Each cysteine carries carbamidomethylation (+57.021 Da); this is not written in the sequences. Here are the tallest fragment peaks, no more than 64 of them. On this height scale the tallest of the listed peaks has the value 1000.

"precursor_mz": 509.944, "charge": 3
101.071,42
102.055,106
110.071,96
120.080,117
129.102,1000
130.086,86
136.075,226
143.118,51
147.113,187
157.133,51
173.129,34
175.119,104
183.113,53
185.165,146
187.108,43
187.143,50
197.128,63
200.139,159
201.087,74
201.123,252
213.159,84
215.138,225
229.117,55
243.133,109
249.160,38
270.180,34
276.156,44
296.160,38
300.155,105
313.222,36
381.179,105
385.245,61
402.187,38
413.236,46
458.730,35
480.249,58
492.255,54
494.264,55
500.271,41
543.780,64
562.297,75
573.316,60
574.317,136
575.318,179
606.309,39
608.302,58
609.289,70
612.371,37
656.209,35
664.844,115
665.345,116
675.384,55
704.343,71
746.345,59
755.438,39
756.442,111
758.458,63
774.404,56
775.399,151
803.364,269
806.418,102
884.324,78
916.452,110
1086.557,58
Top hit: AKLEGLIGHDFAEK (secure, 99%)
Elemental formula: C69H110N18O21
Calculated mass: 1526.8093 Da
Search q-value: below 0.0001
Neutral mass: 1526.810 Da
Ion assignments:
102.055  immonium E
110.071  immonium H
120.080  immonium F
129.102  y1-H2O
130.086  y1-NH3
147.113  y1
183.113  b2-NH3
200.139  b2
276.156  y2
300.155  int. LEG
313.222  b3
402.187  y7++
413.236  int. LEGL
458.730  y8++
494.264  y4
543.780  y10++
608.302  y11++
609.289  y5
612.371  b6
664.844  y12++
665.345  y12++ M+1
746.345  y6
803.364  y7
916.452  y8
1086.557  y10

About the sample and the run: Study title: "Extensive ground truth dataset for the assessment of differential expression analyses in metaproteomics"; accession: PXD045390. The digest was prepared with trypsin. Spectra from Orbitrap Exploris 480, fragmentation method HCD.